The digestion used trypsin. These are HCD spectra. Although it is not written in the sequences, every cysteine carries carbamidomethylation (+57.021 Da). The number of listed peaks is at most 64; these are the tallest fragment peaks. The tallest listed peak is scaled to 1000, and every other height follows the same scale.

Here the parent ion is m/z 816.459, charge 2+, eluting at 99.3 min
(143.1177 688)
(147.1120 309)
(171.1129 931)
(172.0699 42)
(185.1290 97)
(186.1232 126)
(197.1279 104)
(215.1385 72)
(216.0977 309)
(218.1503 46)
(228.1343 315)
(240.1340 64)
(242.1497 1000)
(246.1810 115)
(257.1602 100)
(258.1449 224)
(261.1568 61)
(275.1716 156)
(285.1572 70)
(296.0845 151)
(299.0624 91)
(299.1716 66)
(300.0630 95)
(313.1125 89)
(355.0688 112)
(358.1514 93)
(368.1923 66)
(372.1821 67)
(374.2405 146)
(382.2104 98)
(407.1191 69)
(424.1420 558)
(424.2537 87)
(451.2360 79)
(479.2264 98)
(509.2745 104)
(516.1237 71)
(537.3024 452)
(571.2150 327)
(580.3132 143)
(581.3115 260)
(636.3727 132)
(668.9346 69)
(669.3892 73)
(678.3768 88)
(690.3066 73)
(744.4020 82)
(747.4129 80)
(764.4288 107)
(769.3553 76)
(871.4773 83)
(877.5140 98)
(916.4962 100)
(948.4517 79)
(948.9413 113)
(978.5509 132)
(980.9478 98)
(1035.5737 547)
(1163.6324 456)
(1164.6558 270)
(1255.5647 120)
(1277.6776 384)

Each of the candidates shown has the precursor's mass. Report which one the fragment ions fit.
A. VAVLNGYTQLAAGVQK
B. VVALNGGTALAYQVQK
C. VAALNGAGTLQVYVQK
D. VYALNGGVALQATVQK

C fits best. Matched b and y ions: 4 for A, 3 for B, 13 for C and 3 for D.

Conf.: 99%
Peak identities: {"143.1177": "a2+", "147.1120": "y1+", "171.1129": "b2+", "172.0699": "internal-NG", "185.1290": "internal-AL", "197.1279": "internal-TL-H2O", "215.1385": "internal-TL", "228.1343": "internal-LN", "242.1497": "b3+", "257.1602": "y2-H2O+", "258.1449": "y2-NH3+", "275.1716": "y2+", "285.1572": "internal-LNG", "299.1716": "internal-ALN", "374.2405": "y3+", "509.2745": "b6-NH3+", "537.3024": "y4+", "580.3132": "b7-NH3+", "636.3727": "y5+", "747.4129": "y6-NH3+", "764.4288": "y6+", "877.5140": "y7+", "978.5509": "y8+", "1035.5737": "y9+", "1163.6324": "y11+", "1277.6776": "y12+"}